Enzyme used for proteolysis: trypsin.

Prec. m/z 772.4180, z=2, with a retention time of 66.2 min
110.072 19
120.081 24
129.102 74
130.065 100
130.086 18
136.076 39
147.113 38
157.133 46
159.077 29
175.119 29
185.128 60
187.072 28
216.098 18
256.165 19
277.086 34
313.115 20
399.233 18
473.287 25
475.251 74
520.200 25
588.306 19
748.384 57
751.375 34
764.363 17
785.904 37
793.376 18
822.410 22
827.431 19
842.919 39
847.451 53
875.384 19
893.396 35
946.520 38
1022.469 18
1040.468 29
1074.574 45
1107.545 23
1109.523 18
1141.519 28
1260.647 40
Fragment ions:
y1+: 147.113
y7+: 748.384
y8+: 847.451
y9+: 946.520
y11+: 1074.574
y13+: 1260.647
b2+: 185.128
y1-H2O+: 129.102
y1-NH3+: 130.086
a2+: 157.133
VVG internal: 256.165
Peptide: AIVGEGAVVGNSTELK
P(correct): 0.90
Elemental formula: C66H114N18O24 | Precursor mass error: -2.5 ppm | Share of listed intensity explained: 36% | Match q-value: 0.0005 | Measured neutral mass: 1542.821 Da | Order not fixed by the main ion series: A1-I2, G4-E5, G6-A7, G10-L15